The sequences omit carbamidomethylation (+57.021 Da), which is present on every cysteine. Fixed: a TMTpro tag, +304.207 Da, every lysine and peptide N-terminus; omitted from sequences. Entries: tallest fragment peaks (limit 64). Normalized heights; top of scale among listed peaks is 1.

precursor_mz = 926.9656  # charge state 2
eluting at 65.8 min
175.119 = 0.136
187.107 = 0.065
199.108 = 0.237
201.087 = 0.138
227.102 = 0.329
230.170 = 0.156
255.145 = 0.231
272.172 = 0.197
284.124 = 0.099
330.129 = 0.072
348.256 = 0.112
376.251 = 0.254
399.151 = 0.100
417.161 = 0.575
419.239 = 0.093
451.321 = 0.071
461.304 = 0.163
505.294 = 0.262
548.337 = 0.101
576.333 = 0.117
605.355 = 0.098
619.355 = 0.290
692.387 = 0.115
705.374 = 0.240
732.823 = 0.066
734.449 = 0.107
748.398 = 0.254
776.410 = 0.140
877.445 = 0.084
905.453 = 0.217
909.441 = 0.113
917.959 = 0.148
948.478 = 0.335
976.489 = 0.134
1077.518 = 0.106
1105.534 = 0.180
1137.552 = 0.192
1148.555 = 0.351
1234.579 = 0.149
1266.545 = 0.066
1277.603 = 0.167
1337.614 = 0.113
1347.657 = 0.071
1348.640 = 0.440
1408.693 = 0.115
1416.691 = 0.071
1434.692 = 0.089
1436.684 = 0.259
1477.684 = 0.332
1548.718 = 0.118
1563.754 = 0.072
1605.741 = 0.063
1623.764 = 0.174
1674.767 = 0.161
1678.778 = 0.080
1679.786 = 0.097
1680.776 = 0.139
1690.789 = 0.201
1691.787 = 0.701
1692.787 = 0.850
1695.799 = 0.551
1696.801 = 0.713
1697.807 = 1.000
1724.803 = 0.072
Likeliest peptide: AEAEAQ(deam)AEELSFPR
ID confidence: 0.99
Modifications: deamidation on Q6 | Molecular formula: C74[13C]7H126N18[15N]2O29 | Matched intensity: 40% | Cleavages seen: 13 of 13 | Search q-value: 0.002
Assignments: 175.119 = y1 +R; 272.172 = y2 +P; 419.239 = y3 +F; 619.355 = y5 +LS; 748.398 = y6 +E; 877.445 = y7 +E; 948.478 = y8 +A; 1077.518 = y9 +Q(deam); 1148.555 = y10 +A; 1277.603 = y11 +E; 1348.640 = y12 +A; 1477.684 = y13 +E; 376.251 = b1 +A; 505.294 = b2 +E; 576.333 = b3 +A; 705.374 = b4 +E; 776.410 = b5 +A; 905.453 = b6 +Q(deam); 976.489 = b7 +A; 1105.534 = b8 +E; 1234.579 = b9 +E; 1347.657 = b10 +L; 1434.692 = b11 +S; 255.145 = y2-NH3; 1416.691 = b11-H2O; 1563.754 = b12-H2O; 348.256 = a1; 548.337 = a3; 917.959 = prec-H2O^2; 330.129 = int EAE

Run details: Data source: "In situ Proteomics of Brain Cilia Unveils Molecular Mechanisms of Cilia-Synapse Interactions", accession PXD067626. Source species: Mus musculus. Recorded for this sample: extract: streptavidin-enriched biotinylated proteins; fraction: fraction 1. Proteins were subjected to digestion with trypsin. Fragmentation mode: HCD.